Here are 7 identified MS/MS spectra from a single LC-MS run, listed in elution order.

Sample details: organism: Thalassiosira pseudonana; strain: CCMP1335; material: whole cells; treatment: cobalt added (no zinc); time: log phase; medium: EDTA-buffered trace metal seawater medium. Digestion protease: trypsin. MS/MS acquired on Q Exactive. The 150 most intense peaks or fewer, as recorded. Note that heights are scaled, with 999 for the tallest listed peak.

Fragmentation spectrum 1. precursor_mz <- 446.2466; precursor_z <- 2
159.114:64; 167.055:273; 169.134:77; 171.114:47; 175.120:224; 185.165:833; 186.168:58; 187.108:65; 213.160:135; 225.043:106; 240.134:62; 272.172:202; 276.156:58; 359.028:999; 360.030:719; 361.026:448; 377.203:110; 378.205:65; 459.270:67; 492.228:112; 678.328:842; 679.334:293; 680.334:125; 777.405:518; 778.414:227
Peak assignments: y2 +EK 276.156, y3 +T 377.203, y4 +D 492.228, y6 +SV 678.328, y7 +V 777.405, b2 +IV 213.160, a2 185.165, internal VS-CO 159.114, internal VS 187.108, a2 iso1 186.168, y6 iso1 679.334, y6 iso2 680.334, y7 iso1 778.414
Hits: {"IVSVDTEK selected as M+1": "99%"}

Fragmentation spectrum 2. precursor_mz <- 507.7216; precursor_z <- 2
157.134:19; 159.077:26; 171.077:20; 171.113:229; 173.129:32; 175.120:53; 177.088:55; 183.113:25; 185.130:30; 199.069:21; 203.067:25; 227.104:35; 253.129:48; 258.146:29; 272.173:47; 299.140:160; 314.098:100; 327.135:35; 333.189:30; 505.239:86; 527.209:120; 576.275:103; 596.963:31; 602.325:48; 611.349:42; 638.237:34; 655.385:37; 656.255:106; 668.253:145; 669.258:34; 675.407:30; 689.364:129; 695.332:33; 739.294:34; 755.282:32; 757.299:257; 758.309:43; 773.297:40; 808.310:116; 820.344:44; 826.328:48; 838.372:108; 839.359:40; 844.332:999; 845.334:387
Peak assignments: y2 +SA 177.088, y3 +D(+21.98) 314.098, y5 +NV 527.209, y6 +E 656.255, y7 +T 757.299, y8 +S 844.332, b2 +GL 171.113, b3 +S 258.146, y2-H2O 159.077, y6-H2O 638.237, y7-H2O 739.294, y8-H2O 826.328, b8-H2O 820.344, y7 iso1 758.309, y8 iso1 845.334
Hits: {"GLSTENVDSA, carrying a sodium ion in place of a proton (+21.982 Da) at an undetermined site": "90%"}

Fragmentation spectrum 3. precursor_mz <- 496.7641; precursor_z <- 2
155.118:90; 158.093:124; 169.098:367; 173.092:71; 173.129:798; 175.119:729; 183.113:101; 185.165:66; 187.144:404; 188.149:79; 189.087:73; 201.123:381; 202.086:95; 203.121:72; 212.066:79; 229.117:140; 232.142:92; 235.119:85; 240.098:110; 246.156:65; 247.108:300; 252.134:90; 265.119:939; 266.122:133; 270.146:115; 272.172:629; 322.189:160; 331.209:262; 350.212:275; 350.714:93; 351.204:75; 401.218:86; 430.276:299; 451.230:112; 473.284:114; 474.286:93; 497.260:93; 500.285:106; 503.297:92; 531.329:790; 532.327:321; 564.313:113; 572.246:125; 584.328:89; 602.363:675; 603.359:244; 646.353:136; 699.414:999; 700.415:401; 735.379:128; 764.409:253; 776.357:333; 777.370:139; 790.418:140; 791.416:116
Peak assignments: y1 +R 175.119, y2 +G 232.142, y3 +V 331.209, y4 +V 430.276, y5 +T 531.329, y6 +A 602.363, y7 +P 699.414, y7++ 350.212, y1-NH3 158.093, a2 265.119, internal PA 169.098, internal AT 173.092, internal TV-CO 173.129, internal TV-H2O 183.113, internal TV 201.123, internal PAT-H2O 252.134, internal PAT 270.146, a2 iso1 266.122, y7++ iso1 350.714, y7 iso1 700.415
Hits: {"EYPATVVGR selected as M+1": "99%"}

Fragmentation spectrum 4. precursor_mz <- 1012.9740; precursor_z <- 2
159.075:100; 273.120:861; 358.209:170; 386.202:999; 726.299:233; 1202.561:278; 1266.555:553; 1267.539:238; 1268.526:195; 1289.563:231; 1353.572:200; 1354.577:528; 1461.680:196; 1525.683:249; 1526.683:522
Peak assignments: y6 726.299, y11 1266.555, y12 +S 1353.572, y14 +TA 1525.683, b2 +SA 159.075, b3 +N 273.120, b4 +L 386.202, a4 358.209, y12 iso1 1354.577, y14 iso1 1526.683
Hits: {"SANLITASPNETVSNC(+57.02)M(+15.99)AK selected as M+1": "90%"}

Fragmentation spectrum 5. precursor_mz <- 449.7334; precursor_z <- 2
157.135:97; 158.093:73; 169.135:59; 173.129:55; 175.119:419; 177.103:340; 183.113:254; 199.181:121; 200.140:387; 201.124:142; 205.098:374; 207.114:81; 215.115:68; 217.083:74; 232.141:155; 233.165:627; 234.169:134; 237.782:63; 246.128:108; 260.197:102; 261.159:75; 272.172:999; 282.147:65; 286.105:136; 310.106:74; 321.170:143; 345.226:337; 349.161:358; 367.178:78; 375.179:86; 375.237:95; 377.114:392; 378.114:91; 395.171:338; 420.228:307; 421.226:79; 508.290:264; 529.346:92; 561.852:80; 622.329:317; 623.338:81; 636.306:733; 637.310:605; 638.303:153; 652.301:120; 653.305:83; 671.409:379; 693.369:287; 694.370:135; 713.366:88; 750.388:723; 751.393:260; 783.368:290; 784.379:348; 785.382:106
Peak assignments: y1 +R 175.119, y2 +G 232.141, y3 +L 345.226, y4 +Y 508.290, y5 +N 622.329, y6 +A 693.369, y7 +G 750.388, b2 +FG 205.098, y1-NH3 158.093, y2-NH3 215.115, a2 177.103, y5 iso1 623.338, y6 iso1 694.370, y7 iso1 751.393
Hits: {"FGANYLGR selected as M+1": "99%"}

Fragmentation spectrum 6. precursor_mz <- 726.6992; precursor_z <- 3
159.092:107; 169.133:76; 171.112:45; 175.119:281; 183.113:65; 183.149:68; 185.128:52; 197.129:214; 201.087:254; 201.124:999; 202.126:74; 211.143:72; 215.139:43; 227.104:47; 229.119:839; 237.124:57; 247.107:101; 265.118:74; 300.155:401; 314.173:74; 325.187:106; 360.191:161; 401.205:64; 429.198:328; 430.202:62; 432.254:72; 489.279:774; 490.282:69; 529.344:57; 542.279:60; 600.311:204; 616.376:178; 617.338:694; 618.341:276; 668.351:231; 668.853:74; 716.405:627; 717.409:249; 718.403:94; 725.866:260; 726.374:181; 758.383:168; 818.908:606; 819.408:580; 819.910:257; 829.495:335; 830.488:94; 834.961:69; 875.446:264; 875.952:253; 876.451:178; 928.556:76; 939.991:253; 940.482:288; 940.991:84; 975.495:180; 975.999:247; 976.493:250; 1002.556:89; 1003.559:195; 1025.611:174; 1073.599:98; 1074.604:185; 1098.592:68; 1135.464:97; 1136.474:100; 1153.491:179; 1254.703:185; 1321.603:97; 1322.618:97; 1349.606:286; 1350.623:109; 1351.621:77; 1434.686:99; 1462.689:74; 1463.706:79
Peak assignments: y1 +R 175.119, y4 +GSL 432.254, y5 +G 489.279, y6 +Q 617.338, y7 +V 716.405, y8 +I 829.495, y9 +V 928.556, y10 +P 1025.611, y15++ 818.908, y16++ +I 875.446, y18++ +AE 975.495, b2 +DL 229.119, b3 +A 300.155, b4 +E 429.198, b5 +I 542.279, b10 1153.491, b12 +PV 1349.606, b13 +I 1462.689, y6-NH3 600.311, b10-H2O 1135.464, a2 201.124, a4 401.205, a12 1321.603, a13 1434.686, internal PV-CO 169.133, internal LA 185.128, internal PV 197.129, internal AE 201.087, internal LAE 314.173, imm(W) 159.092, a2 iso1 202.126, b4 iso1 430.202, y5 iso1 490.282, y6 iso1 618.341, y7 iso1 717.409, y15++ iso1 819.408, y15++ iso2 819.910, y16++ iso1 875.952, y16++ iso2 876.451, y18++ iso1 975.999, y18++ iso2 976.493, b10-H2O iso1 1136.474, a12 iso1 1322.618
Hits: {"DLAEIWDNSSPVIVQGGSLR plus a sodium ion in place of a proton (+21.982 Da), site not determined": "90%"}

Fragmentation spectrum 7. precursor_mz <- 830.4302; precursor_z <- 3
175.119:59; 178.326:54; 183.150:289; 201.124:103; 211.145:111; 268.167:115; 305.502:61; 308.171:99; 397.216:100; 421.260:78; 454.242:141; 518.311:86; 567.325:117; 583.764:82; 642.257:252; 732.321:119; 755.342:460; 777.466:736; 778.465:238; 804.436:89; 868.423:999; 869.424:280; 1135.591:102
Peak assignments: y3 +HLQ 397.216, y4 +G 454.242, y5 +I 567.325, y7 +PI 777.466, b5 642.257, b6 +I 755.342, b7 +I 868.423, b10 +PLG 1135.591, internal IP-CO 183.150, internal IP 211.145, internal PLG 268.167, internal IGH 308.171, internal IIGH 421.260, internal PIIGH 518.311, y7 iso1 778.465, b7 iso1 869.424
Hits: {"M(+15.99)VHEEIIPLGYDADLPIIGHLQ": "85%", "MVH(+15.99)EEIIPLGYDADLPIIGHLQ": "5%"}
Positional isomers that this scan does not fully resolve.